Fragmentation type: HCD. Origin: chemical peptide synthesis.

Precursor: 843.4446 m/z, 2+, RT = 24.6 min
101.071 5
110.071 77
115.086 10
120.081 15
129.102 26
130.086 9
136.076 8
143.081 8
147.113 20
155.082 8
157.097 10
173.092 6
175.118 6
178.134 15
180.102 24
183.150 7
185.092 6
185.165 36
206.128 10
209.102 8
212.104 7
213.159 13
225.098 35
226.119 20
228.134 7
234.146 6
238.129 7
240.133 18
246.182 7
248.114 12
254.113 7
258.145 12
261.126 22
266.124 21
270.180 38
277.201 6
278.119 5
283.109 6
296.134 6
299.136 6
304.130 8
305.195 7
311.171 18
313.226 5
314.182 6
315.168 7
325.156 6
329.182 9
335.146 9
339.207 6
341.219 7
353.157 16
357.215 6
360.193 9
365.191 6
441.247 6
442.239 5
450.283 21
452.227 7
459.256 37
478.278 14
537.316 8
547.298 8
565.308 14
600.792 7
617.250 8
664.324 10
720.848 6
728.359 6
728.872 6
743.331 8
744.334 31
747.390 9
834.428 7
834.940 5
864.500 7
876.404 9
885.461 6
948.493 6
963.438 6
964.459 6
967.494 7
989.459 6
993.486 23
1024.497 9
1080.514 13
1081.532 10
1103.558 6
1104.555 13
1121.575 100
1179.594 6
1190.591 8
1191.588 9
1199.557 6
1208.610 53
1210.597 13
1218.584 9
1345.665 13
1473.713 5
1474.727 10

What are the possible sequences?
LVGAHSPC[Carbamidomethyl]YGRLEVK
Reliability: 99%

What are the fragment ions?
  147.113 y1
  246.182 y2
  864.500 y7
  1121.575 y9
  1208.610 y10
  1345.665 y11
  1473.713 y13
  213.159 b2
  270.180 b3
  341.219 b4
  478.278 b5
  565.308 b6
  720.848 b13 2+
  129.102 y1-H2O
  130.086 y1-NH3
  357.215 y3-H2O
  1103.558 y9-H2O
  1104.555 y9-NH3
  1190.591 y10-H2O
  1191.588 y10-NH3
  664.324 y11-H2O 2+
  728.359 y13-H2O 2+
  547.298 b6-H2O
  185.165 a2
  450.283 a5
  537.316 a6
  834.428 precursor-H2O 2+
  834.940 precursor-NH3 2+
  228.134 int VGA
  266.124 int GAH
  296.134 int AHS
  353.157 int GAHS
  365.191 int VGAH
  110.071 H immonium
  136.076 Y immonium

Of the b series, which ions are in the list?
b2, b3, b4, b5, b6 and b13.

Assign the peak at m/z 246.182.
Ion: y2. m/z: 246.182. Corresponds to the last 2 residues (VK), charge 1+.

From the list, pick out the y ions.
y1, y2, y7, y9, y10, y11 and y13.